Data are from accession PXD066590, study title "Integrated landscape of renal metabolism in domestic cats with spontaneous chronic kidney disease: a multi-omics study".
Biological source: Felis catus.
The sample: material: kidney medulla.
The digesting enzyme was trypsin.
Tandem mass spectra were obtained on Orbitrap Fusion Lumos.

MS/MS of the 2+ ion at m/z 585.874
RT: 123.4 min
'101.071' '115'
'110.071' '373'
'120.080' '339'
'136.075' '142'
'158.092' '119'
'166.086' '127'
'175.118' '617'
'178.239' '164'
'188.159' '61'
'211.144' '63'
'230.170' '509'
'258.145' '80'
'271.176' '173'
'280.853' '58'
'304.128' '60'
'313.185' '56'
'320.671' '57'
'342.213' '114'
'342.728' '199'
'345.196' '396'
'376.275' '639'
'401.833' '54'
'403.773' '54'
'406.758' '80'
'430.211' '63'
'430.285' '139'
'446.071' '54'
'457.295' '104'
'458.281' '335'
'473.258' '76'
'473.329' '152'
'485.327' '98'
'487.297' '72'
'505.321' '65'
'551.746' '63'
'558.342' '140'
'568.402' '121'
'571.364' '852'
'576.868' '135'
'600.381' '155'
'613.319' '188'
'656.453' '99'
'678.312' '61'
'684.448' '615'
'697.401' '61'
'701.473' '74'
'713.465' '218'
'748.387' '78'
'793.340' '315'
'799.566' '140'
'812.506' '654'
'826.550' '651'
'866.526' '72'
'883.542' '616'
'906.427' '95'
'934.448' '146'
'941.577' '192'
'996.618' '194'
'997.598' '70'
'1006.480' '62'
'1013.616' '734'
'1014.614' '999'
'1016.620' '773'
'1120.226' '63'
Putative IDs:
#1 [TMT6plex]-DLLLQALR - confident, 99%
Modified residues: a TMT 6/10/11-plex tag on the N-terminus
Intensity explained: 47%
Bond coverage: 7 of 7
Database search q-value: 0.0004
Source protein: PYD and CARD domain containing (PYCARD, A0ABI7YZT8)
Organism: Felis catus
Measured neutral mass: 1169.733 Da
Fragment assignments: 101.071 -> Imm-Q, 158.092 -> y1-NH3, 175.118 -> y1, 230.170 -> intact tag, 271.176 -> y2-NH3, 313.185 -> int. LQA, 342.213 -> y3-NH3, 345.196 -> b1, 430.285 -> a2, 458.281 -> b2, 487.297 -> y4, 571.364 -> b3, 576.868 -> prec-H2O 2+, 600.381 -> y5, 656.453 -> a4, 684.448 -> b4, 713.465 -> y6, 812.506 -> b5, 826.550 -> y7, 883.542 -> b6, 996.618 -> b7